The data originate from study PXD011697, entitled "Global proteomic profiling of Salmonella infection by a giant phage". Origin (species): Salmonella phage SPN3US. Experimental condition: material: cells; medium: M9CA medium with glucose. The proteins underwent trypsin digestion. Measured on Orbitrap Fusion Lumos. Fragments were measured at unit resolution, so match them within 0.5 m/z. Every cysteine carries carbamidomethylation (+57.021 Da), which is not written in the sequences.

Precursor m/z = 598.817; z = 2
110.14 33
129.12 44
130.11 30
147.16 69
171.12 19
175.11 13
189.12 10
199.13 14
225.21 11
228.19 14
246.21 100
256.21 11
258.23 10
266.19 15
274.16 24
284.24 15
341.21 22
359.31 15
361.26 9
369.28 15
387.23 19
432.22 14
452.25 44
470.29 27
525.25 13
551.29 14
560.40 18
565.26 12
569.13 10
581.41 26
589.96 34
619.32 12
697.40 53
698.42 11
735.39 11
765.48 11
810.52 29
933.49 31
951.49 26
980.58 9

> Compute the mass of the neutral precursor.
1195.619 Da, found by subtracting 1.00728 from the m/z and multiplying the difference by 2.

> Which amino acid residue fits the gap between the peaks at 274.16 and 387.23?
They sit 113.07 apart, and that matches leucine or isoleucine (L/I) (residue mass 113.08).

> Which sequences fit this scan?
ESGLIHQADVK (confident)

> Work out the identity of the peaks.
147.16,y(1)
246.21,y(2)
361.26,y(3)
432.22,y(4)
560.40,y(5)
697.40,y(6)
810.52,y(7)
980.58,y(9)
274.16,b(3)
387.23,b(4)
765.48,b(7)
951.49,b(9)
129.12,y(1)-H2O
228.19,y(2)-H2O
199.13,b(2)-H2O
256.21,b(3)-H2O
369.28,b(4)-H2O
619.32,b(6)-H2O
933.49,b(9)-H2O
189.12,a(2)
359.31,a(4)
589.96,parent-H2O^2
110.14,imm H
698.42,y(6) isotope